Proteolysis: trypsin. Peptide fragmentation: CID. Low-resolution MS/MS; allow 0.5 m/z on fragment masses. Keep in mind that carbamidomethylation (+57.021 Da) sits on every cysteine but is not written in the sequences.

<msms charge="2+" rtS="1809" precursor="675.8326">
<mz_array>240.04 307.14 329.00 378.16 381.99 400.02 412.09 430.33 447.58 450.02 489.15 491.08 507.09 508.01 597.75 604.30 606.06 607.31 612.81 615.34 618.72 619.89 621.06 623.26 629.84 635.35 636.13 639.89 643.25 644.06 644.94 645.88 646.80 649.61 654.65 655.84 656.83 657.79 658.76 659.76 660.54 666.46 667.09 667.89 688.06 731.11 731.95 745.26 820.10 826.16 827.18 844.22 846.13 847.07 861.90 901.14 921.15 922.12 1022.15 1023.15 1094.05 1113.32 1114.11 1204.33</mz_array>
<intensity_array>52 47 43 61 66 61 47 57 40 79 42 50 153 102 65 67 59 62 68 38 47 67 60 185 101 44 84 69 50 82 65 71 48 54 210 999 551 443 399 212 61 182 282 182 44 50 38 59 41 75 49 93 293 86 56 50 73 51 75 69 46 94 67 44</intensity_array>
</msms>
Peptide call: GTVATTDVVEACK [90%]
Modifications: only the fixed ones
Monoisotopic mass: 1349.6497 Da
Mass error: +0.7 ppm
Share of listed intensity explained: 16%
Backbone bonds with an ion: 6 of 12
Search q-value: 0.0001
Stretches of unproven order: G1-A4, D7-V8, E10-C12
Matched peaks: prec-H2O++ at 666.46, y4+ at 507.09, b9+ at 844.22, y9+ at 1022.15, b9-H2O+ at 826.16, y8+ at 921.15, b8+ at 745.26, y5+ at 606.06, b3-H2O+ at 240.04, y8+ iso1 at 922.12, b9-H2O+ iso1 at 827.18, b5-H2O+ at 412.09, b12+ at 1204.33, y6-NH3+ at 688.06, b4+ at 329.00, y7+ at 820.10